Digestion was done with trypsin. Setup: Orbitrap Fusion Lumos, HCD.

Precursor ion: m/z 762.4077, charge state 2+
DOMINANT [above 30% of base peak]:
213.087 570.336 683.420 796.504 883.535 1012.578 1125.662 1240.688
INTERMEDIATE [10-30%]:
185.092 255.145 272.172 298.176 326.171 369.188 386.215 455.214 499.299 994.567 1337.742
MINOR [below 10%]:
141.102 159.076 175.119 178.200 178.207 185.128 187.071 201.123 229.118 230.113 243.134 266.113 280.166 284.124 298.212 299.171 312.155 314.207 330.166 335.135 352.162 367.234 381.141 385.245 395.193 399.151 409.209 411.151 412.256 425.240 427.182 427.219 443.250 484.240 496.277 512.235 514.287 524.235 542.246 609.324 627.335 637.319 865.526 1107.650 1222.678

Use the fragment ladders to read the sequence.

The precursor's neutral mass is 1522.801 Da, given m/z 762.4077 and charge 2+.

y ladder from the C-terminus, baseline water + proton = 19.018:
y1 175.119: +156.101 = R
y2 272.172: +97.053 = P
y3 386.215: +114.043 = N
y4 499.299: +113.084 = L/I
y5 570.336: +71.037 = A
y6 683.420: +113.084 = L/I
y7 796.504: +113.084 = L/I
y8 883.535: +87.031 = S
y9 1012.578: +129.043 = E
y10 1125.662: +113.084 = L/I
y11 1240.688: +115.026 = D
y12 1337.742: +97.054 = P
Delta mass, final y ion to intact peptide (MH+): 186.07 = a gap that could be W, or A + D, or E + G

From a start of one proton (1.007), the b ions read from the N-terminal end:
b? 187.071: +186.064 = a gap that could be W, or A + D, or E + G
b? 284.124: +97.053 = P
b? 399.151: +115.027 = D
b? 512.235: +113.084 = L/I

So far the sequence reads <186.064>PDLESLLALNPR, with masses in place of the unread parts. I and L are not distinguished.

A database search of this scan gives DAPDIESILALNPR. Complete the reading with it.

186.064: DA, 186.064 by calculation
Total: 1522.799 Da calculated, 1522.801 Da from the precursor.

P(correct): 99%
Identified fragments:
175.119: y1+
272.172: y2+
386.215: y3+
499.299: y4+
570.336: y5+
683.420: y6+
796.504: y7+
883.535: y8+
1012.578: y9+
1125.662: y10+
1240.688: y11+
1337.742: y12+
187.071: b2+
284.124: b3+
399.151: b4+
512.235: b5+
255.145: y2-NH3+
369.188: y3-NH3+
865.526: y8-H2O+
994.567: y9-H2O+
1107.650: y10-H2O+
1222.678: y11-H2O+
266.113: b3-H2O+
381.141: b4-H2O+
159.076: a2+
484.240: a5+
185.092: internal-PD-CO
185.128: internal-LA
201.123: internal-SI
213.087: internal-PD
229.118: internal-DI
243.134: internal-IE
298.212: internal-ILA
299.171: internal-ALN
312.155: internal-IES-H2O
314.207: internal-SIL
326.171: internal-PDI
330.166: internal-IES
385.245: internal-SILA
412.256: internal-LALN
443.250: internal-IESI
455.214: internal-PDIE
542.246: internal-PDIES